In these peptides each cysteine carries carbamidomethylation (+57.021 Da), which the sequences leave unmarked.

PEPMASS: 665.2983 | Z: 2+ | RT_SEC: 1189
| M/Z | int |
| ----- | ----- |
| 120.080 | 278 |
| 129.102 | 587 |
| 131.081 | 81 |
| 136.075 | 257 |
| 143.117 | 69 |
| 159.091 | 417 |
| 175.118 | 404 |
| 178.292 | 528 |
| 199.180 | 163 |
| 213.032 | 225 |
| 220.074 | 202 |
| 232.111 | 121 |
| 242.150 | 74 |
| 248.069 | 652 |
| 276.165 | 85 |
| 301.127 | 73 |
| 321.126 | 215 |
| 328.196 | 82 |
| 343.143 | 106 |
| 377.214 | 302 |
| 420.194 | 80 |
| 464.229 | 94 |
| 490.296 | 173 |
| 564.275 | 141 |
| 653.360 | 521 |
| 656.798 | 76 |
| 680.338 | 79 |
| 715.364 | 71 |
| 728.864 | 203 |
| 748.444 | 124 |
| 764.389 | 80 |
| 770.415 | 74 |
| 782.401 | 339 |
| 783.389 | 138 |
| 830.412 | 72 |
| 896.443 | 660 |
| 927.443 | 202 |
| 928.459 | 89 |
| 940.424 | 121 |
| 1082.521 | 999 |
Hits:
* SCWNEYLTTR (0.99)
Modified residues: only the fixed ones
Elemental formula: C57H84N16O19S
Theoretical neutral mass: 1328.5819 Da
Error: +0.1 ppm
Intensity explained: 56%
Cleavages seen: 8 of 9
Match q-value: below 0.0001
Protein's organism: Mus musculus
Peak labels: 1082.52 y8; 896.44 y7; 248.07 b2; 653.36 y5; 159.09 immonium W; 175.12 y1; 782.40 y6; 377.21 y3; 136.08 immonium Y; 220.07 a2; 490.30 y4; 276.17 y2; 764.39 y6-H2O; 301.13 internal WN

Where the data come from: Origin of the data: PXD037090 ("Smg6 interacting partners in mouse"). In terms of species, the sample is from Mus musculus. Sample details: material: chromatoid body from testis; genotype: control (Smg6 floxed, Ngn3-Cre negative); extract: DDX4 immunoprecipitation (chromatoid body isolation). The enzyme used for digestion was trypsin. These are HCD spectra acquired on LTQ Orbitrap Elite.